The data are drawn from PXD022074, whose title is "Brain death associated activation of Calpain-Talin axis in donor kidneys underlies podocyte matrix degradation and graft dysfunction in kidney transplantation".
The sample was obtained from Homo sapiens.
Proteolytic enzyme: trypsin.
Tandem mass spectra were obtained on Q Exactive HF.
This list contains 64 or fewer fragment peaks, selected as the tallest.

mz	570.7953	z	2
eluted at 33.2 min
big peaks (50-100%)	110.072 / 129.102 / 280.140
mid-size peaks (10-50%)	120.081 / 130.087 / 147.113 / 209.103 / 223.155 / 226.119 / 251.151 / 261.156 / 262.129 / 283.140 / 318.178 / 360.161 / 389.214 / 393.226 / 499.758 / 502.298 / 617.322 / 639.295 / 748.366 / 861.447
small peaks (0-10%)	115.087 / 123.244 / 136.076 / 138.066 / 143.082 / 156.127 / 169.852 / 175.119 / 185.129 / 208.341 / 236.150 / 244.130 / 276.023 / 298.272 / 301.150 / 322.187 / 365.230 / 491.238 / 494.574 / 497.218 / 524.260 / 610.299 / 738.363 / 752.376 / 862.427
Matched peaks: 110.07 [immonium H], 115.09 [a2], 129.10 [y1-H2O], 130.09 [y1-NH3], 143.08 [b2], 147.11 [y1], 185.13 [internal LA], 209.10 [internal AH], 223.16 [internal HL-CO], 244.13 [y2-NH3], 251.15 [internal HL], 261.16 [y2], 262.13 [b3-H2O], 280.14 [b3], 301.15 [y3-NH3], 318.18 [y3], 322.19 [internal AHL], 360.16 [internal LMD], 365.23 [a4], 389.21 [y4], 393.23 [b4], 497.22 [internal HLMD], 499.76 [y9²⁺], 502.30 [y5], 524.26 [b5], 617.32 [y6], 639.30 [b6], 748.37 [y7], 752.38 [b7], 861.45 [y8], 862.43 [b9-H2O]
Shortlist:
  AAHLMDLAGNK: 99%
Modified residues: none
Molecular formula: C48H81N15O15S
Precursor mass error: +0.3 ppm
Share of listed intensity explained: 88%
Backbone bonds with an ion: 9 of 10
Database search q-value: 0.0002
Order not shown by the fragments: none